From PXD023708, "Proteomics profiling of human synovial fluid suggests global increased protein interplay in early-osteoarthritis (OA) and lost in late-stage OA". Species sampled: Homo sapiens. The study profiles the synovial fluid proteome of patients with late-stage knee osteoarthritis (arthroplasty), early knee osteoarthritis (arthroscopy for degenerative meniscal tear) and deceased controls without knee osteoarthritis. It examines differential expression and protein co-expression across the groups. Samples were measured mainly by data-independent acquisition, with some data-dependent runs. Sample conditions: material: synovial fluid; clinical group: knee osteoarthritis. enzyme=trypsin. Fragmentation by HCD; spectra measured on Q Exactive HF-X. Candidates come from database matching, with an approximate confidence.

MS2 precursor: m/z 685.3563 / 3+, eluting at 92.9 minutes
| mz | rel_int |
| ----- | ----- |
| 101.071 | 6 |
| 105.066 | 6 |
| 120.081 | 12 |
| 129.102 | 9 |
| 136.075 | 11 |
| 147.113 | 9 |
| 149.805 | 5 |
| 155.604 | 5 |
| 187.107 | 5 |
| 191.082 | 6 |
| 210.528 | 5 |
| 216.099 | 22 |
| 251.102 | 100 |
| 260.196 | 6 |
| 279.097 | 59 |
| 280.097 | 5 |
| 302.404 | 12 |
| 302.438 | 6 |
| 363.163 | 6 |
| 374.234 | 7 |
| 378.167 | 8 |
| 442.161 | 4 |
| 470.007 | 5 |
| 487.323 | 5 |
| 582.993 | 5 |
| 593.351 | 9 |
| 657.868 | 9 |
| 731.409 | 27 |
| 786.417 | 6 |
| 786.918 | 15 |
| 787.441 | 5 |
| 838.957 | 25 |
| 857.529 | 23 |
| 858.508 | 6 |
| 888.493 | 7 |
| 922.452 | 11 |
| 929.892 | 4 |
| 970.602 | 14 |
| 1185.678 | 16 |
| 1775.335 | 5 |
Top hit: DYVSQFEGSALGK(cam)QLNLK
Estimated confidence: more likely than not
Annotation:
101.071 → imm Q
120.081 → imm F
129.102 → y1-H2O
136.075 → imm Y
147.113 → y1
187.107 → int VS
216.099 → int SQ
251.102 → a2
260.196 → y2
279.097 → b2
363.163 → int SQF
374.234 → y3
378.167 → b3
487.323 → y4
593.351 → y11²⁺
657.868 → y12²⁺
731.409 → y13²⁺
786.417 → y14-H2O²⁺
786.918 → y14-NH3²⁺
838.957 → y15²⁺
857.529 → y7
888.493 → y16²⁺
970.602 → y8
1185.678 → y11